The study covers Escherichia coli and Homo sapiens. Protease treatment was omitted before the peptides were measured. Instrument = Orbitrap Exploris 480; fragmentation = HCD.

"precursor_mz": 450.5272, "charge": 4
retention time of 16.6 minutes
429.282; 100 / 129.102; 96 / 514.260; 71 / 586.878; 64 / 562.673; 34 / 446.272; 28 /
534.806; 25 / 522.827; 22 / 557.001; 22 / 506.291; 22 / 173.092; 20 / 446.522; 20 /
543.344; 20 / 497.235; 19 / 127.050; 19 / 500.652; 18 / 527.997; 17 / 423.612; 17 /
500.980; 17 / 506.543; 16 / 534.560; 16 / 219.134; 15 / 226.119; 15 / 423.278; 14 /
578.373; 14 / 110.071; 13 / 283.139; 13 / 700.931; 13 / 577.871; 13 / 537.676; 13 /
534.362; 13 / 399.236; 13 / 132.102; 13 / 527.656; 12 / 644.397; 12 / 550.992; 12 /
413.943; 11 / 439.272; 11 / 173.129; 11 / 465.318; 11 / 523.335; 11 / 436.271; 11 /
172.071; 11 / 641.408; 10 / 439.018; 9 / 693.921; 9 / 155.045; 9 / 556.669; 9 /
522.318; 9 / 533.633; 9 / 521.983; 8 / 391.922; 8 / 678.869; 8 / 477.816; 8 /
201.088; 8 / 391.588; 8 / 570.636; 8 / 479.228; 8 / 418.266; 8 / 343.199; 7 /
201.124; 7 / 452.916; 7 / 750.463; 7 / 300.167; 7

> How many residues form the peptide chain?
Length: 16 residues.

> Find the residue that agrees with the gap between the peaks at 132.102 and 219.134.
For a gap of 87.032, the match is serine (S), with residue mass 87.032.

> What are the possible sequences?
1. GNKVDIKDRKVKAKSI (prob. 0.99)

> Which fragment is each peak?
y11(3+) 429.28
b5 514.26
y10(2+) 586.88
precursor-NH3(4+) 446.27
y9(2+) 522.83
precursor-NH3(4+)+i 446.52
y14(3+) 543.34
b5-NH3 497.24
y13(3+) 500.65
y2 219.13
y10-NH3(2+) 578.37
b3-NH3 283.14
y12(2+) 700.93
y10-H2O(2+) 577.87
b4 399.24
y1 132.10
b14(3+) 527.66
y8(2+) 465.32
y15(4+) 436.27
b2 172.07
b2-NH3 155.05
b15(3+) 556.67
y10(3+)+i 391.92
y10(3+) 391.59
y4 418.27
int KVD 343.20
y2-H2O 201.12
y13(2+) 750.46
b3 300.17